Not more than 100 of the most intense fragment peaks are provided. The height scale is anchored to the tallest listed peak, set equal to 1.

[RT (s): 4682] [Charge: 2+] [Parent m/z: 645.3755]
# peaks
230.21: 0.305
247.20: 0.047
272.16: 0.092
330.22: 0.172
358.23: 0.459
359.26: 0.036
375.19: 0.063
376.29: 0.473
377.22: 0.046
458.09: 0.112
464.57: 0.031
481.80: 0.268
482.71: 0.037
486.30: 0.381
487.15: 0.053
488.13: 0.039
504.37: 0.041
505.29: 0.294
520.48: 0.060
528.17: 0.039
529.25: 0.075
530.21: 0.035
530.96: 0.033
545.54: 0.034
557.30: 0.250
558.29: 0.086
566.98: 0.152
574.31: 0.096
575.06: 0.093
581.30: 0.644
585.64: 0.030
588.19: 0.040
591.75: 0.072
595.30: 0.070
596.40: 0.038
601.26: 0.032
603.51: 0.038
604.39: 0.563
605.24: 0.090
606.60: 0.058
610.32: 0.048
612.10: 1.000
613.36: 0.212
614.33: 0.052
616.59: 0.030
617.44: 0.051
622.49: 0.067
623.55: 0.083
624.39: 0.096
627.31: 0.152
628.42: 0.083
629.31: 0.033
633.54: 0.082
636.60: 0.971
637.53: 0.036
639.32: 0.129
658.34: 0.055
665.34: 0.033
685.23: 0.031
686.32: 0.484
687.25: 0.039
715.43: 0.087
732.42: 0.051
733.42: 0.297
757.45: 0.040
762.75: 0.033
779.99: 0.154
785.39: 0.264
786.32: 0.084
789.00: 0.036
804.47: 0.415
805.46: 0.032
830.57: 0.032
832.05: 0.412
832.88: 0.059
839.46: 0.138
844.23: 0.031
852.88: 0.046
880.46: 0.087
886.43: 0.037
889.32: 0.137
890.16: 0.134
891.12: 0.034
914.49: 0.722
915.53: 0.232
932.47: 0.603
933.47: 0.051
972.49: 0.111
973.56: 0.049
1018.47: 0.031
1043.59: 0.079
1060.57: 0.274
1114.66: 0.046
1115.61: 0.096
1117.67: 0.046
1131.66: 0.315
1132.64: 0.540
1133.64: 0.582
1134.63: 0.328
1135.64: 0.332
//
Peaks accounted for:
376.29 y_1
505.29 y_2
604.39 y_3
733.42 y_4
804.47 y_5
932.47 y_6
358.23 b_1
486.30 b_2
557.30 b_3
686.32 b_4
785.39 b_5
914.49 b_6
715.43 y_4-H2O
330.22 a_1
529.25 a_3
658.34 a_4
757.45 a_5
636.60 precursor-H2O++
377.22 y_1 isotope
487.15 b_2 isotope
558.29 b_3 isotope
605.24 y_3 isotope
687.25 b_4 isotope
786.32 b_5 isotope
805.46 y_5 isotope
933.47 y_6 isotope
Sequence: (tmt)-QQAEVEK(tmt)
Certainty: 99%
Other contenders: none in contention
Monoisotopic mass: 1288.7393 Da
Mass error: -2.2 ppm
Matched intensity: 43%
Bonds covered: 6 of 6
Protein: ATP-dependent clpX-like chaperone, mitochondrial (Clpx, Q5U2U0)
Protein positions: 211-217
Species: Rattus norvegicus
Measured neutral mass: 1288.736 Da

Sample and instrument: Taxonomy: Rattus norvegicus. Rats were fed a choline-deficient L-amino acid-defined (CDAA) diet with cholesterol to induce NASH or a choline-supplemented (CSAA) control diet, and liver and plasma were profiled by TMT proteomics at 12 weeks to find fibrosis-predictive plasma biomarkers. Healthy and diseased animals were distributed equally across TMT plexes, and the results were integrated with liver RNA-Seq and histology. Recorded for this sample: strain: Han Wistar (RjHan:WI); time: 12 weeks on diet; diet: CDAA and CSAA animals mixed in one TMT plex. Peptides were generated by digestion with trypsin. Peptides were fragmented with CID and the spectra were recorded on Orbitrap Fusion Lumos. The fragment scans are low resolution (about ±0.5 m/z).